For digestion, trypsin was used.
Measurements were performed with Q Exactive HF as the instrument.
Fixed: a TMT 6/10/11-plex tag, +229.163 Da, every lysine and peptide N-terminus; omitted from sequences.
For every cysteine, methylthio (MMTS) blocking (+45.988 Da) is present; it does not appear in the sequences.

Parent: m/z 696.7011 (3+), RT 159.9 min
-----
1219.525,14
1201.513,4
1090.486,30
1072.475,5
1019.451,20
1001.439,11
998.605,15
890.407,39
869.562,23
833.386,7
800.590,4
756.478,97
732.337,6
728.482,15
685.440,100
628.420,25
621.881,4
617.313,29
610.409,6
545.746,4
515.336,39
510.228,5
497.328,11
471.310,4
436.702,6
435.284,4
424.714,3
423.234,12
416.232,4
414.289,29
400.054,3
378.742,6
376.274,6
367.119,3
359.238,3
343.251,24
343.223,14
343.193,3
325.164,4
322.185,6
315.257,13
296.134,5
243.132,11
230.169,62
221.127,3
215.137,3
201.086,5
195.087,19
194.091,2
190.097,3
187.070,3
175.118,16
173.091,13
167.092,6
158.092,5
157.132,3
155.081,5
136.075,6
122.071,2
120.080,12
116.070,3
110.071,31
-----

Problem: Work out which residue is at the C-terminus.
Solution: R = arginine.

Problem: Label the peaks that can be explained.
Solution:
110.071	imm H
120.080	imm F
155.081	int AT-H2O
158.092	y1-NH3
167.092	int GH-CO
173.091	int AT
175.118	y1
187.070	int EG
195.087	int GH
201.086	int EA
215.137	int TL
230.169	cleaved tag
243.132	int LE
296.134	int GHT
315.257	a1
322.185	y2
343.251	b1
414.289	b2
423.234	y3
436.702	y8-H2O(2+)
497.328	b3-H2O
510.228	y9(2+)
515.336	b3
545.746	y10(2+)
610.409	b4-H2O
617.313	y5
628.420	b4
685.440	b5
728.482	a6
732.337	y6
756.478	b6
833.386	y7
869.562	b7
890.407	y8
998.605	b8
1001.439	y9-H2O
1019.451	y9
1072.475	y10-H2O
1090.486	y10
1201.513	y11-H2O
1219.525	y11

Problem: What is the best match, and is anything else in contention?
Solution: LATLGALEAEGTDGHTFR - 99%

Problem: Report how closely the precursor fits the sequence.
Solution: A theoretical m/z of 696.7023 puts the error at -1.7 ppm.